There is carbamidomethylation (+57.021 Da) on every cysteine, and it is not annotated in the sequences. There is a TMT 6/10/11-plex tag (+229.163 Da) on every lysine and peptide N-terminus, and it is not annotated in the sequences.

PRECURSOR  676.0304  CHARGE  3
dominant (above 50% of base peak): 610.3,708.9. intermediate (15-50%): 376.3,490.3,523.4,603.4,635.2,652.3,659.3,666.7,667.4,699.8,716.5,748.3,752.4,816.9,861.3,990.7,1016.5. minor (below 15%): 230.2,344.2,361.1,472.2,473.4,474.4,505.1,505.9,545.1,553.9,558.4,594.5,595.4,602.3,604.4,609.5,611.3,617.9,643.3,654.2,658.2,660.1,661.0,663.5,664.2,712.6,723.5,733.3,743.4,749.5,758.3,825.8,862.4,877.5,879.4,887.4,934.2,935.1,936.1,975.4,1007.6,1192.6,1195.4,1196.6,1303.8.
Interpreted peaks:
* 376.3 = y1
* 523.4 = y2
* 610.3 = y3
* 723.5 = y4
* 505.9 = y7++
* 635.2 = y9++
* 558.4 = b3
* 758.3 = b5
* 887.4 = b6
* 1016.5 = b7
* 1303.8 = b10
* 652.3 = b10++
* 708.9 = b11++
* 752.4 = b12++
* 825.8 = b13++
* 877.5 = y6-H2O
* 699.8 = b11-H2O++
* 743.4 = b12-H2O++
* 816.9 = b13-H2O++
* 611.3 = y3 iso1
First choice: ISQLSEEN[+0.9840]GDLSFK
Chance of being right: 0.95
Mods: deamidation on N8 | Molecular formula: C83[13C]8H146N18[15N]2O31 | Calculated monoisotopic mass: 2025.0672 Da | Cleavages seen: 8 of 13 | Organism: Mus musculus | Precursor neutral mass: 2025.069 Da | Residues whose order the peaks leave open: I1-Q3, L4-S5, N8-D10

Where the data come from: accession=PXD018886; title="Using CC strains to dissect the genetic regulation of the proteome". This sample is of Mus musculus origin. The protein sample was treated with trypsin for digestion. These are CID spectra acquired on Orbitrap Fusion Lumos. Expect fragment mass errors of up to 0.5 m/z.